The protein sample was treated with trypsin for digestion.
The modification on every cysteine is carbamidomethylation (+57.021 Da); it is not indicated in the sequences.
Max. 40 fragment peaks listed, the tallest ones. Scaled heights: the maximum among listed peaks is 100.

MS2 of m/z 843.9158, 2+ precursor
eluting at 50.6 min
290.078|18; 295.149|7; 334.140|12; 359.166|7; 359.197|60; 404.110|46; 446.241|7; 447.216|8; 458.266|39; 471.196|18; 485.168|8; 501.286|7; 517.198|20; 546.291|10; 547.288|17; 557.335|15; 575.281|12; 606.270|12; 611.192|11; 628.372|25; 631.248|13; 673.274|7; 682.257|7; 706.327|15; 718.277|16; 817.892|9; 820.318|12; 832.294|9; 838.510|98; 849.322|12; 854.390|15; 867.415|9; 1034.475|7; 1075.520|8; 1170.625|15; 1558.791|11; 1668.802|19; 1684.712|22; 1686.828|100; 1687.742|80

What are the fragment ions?
y3+	359.197
y4+	458.266
y5+	557.335
y6+	628.372
y8+	838.510
y11+	1170.625
b2+	290.078
b4+	517.198
b5+	631.248
b6+	718.277
b7+	849.322
b7-NH3+	832.294

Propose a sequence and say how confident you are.
1) ECNINSMPIAVVPSR | confident, 98%

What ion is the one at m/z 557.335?
m/z 557.335 is due to y5+, that is, the last 5 residues (VVPSR), charge 1+.

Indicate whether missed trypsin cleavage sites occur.
It has none.

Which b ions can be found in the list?
b2, b4, b5, b6 and b7.